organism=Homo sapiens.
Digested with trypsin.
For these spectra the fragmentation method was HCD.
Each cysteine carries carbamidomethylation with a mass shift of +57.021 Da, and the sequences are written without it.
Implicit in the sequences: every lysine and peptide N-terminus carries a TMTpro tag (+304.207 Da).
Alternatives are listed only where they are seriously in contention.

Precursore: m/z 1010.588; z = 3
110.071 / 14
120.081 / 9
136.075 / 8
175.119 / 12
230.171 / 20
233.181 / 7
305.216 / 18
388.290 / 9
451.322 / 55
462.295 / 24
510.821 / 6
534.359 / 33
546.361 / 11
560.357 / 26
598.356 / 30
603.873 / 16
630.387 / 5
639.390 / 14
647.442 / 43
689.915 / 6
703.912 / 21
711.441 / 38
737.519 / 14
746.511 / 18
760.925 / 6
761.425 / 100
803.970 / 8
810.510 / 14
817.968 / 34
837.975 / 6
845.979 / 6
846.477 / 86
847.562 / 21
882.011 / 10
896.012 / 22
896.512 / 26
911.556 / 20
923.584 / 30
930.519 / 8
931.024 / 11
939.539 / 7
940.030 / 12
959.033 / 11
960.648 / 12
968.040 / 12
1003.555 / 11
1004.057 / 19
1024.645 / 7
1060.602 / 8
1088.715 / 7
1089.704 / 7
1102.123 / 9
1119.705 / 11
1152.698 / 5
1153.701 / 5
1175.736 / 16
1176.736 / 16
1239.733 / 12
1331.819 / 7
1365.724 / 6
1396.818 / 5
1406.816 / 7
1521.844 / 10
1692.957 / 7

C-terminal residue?
Lysine [K].

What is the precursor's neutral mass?
A neutral mass of 3028.742 Da follows from (m/z − 1.00728) × 3.

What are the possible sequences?
KGEPVSAEDLGVSGALTVLM[Oxidation]K 99%

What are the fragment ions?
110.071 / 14 ?
120.081 / 9 ?
136.075 / 8 ?
175.119 / 12 ?
230.171 / 20 ?
233.181 / 7 ?
305.216 / 18 cleaved tag
388.290 / 9 ?
451.322 / 55 y1
462.295 / 24 b3(2+)
510.821 / 6 b4(2+)
534.359 / 33 y2-64
546.361 / 11 ?
560.357 / 26 b5(2+)
598.356 / 30 y2
603.873 / 16 b6(2+)
630.387 / 5 b7-18(2+)
639.390 / 14 b7(2+)
647.442 / 43 y3-64
689.915 / 6 ?
703.912 / 21 b8(2+)
711.441 / 38 y3
737.519 / 14 b1
746.511 / 18 y4-64
760.925 / 6 ?
761.425 / 100 b9(2+)
803.970 / 8 ?
810.510 / 14 y4
817.968 / 34 b10(2+)
837.975 / 6 ?
845.979 / 6 ?
846.477 / 86 b11(2+)
847.562 / 21 y5-64
882.011 / 10 ?
896.012 / 22 b12(2+)
896.512 / 26 b12(2+) 13C
911.556 / 20 y5
923.584 / 30 b3
930.519 / 8 b13-18(2+)
931.024 / 11 b13-17(2+)
939.539 / 7 ?
940.030 / 12 ?
959.033 / 11 b14-18(2+)
960.648 / 12 y6-64
968.040 / 12 b14(2+)
1003.555 / 11 b15(2+)
1004.057 / 19 b15(2+) 13C
1024.645 / 7 y6
1060.602 / 8 ?
1088.715 / 7 ?
1089.704 / 7 ?
1102.123 / 9 ?
1119.705 / 11 b5
1152.698 / 5 y8
1153.701 / 5 y8 13C
1175.736 / 16 y9-64
1176.736 / 16 y9-64 13C
1239.733 / 12 y9
1331.819 / 7 y11-64
1365.724 / 6 ?
1396.818 / 5 ?
1406.816 / 7 b8
1521.844 / 10 b9
1692.957 / 7 ?

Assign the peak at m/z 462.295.
The annotation at m/z 462.295 is b3(2+), which stands for the first 3 residues (KGE), charge 2+.